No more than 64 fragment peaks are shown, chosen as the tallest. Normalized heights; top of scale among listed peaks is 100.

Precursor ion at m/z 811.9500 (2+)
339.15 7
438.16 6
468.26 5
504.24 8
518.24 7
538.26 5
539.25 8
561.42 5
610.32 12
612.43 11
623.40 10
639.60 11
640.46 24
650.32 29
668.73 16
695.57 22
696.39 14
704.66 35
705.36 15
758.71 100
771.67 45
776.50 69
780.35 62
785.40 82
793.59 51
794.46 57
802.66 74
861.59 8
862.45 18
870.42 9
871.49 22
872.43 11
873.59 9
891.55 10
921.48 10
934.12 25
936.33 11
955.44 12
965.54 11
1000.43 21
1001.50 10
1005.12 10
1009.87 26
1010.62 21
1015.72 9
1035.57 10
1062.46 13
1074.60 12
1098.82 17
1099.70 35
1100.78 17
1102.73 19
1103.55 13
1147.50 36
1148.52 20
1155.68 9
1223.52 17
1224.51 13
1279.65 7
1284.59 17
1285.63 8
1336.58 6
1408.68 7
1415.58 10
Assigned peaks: 339.15 y3+ +MGK(+4); 468.26 y4+ +E; 539.25 y5+ +A; 610.32 y6+ +A; 871.49 y8+ +K(+4)E; 1000.43 y9+ +E; 1147.50 y10+ +F; 1279.65 y11+ +K(+4); 640.46 y11++; 1408.68 y12+ +E; 704.66 y12++; 623.40 b5+; 1155.68 b10+; 1284.59 b11+ +E; 1415.58 b12+ +M; 802.66 precursor-H2O++; 872.43 y8+ iso1; 1001.50 y9+ iso1; 1148.52 y10+ iso1; 1285.63 b11+ iso1
Matches:
1) TIEK(+4)FEK(+4)EAAEMGK(+4) (confidence 99%)
PTMs: a SILAC label on K4, a SILAC label on K7 and a SILAC label on K14; Elemental formula: C70H103[2H]12N17O24S; Share of listed intensity explained: 27%; Bonds covered: 10 of 13; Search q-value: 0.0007; Order taken from the database: T1-I2, K7-E8, G13-K14

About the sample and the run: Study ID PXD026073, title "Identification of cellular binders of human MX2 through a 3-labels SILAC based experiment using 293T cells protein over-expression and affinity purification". organism=Homo sapiens. Proteins were subjected to digestion with trypsin. MS/MS acquired on LTQ Orbitrap Velos. MS2 resolution: low (0.5 m/z tolerance).